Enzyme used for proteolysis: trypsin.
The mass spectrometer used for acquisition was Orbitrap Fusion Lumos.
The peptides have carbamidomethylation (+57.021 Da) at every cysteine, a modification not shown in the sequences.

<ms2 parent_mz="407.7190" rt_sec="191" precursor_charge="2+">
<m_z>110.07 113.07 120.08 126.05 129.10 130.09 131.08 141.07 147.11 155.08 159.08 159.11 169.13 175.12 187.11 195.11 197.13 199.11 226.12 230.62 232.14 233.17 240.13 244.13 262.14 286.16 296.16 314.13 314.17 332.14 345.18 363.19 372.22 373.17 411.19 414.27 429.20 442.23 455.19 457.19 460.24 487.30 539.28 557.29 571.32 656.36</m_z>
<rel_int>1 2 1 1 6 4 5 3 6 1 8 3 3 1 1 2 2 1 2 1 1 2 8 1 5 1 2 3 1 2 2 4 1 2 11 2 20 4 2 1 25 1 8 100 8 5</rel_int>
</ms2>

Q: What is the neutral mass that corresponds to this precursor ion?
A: Mass (neutral) 813.423 Da, computed as (m/z − 1.00728) × 2.

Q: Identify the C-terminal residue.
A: K, that is, lysine.

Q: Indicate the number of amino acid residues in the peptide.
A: It has 8 residues.

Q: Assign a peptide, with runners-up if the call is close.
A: ASVPPTDK (0.99)

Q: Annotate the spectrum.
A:
* 147.11 = y1
* 262.14 = y2
* 363.19 = y3
* 460.24 = y4
* 230.62 = y4^2
* 557.29 = y5
* 656.36 = y6
* 159.08 = b2
* 129.10 = y1-H2O
* 130.09 = y1-NH3
* 244.13 = y2-H2O
* 345.18 = y3-H2O
* 442.23 = y4-H2O
* 539.28 = y5-H2O
* 141.07 = b2-H2O
* 240.13 = b3-H2O
* 131.08 = a2
* 159.11 = int. SV-CO
* 169.13 = int. VP-CO
* 187.11 = int. SV
* 195.11 = int. PP
* 197.13 = int. VP
* 199.11 = int. PT
* 296.16 = int. PPT
* 314.13 = int. PTD
* 411.19 = int. PPTD

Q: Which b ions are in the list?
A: b2.

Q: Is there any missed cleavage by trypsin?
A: None present.

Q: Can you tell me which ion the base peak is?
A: Ion y5 is the peak at m/z 557.29: the last 5 residues (PPTDK), charge 1+.

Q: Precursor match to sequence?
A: Error +0.3 ppm vs. calculated m/z 407.7189.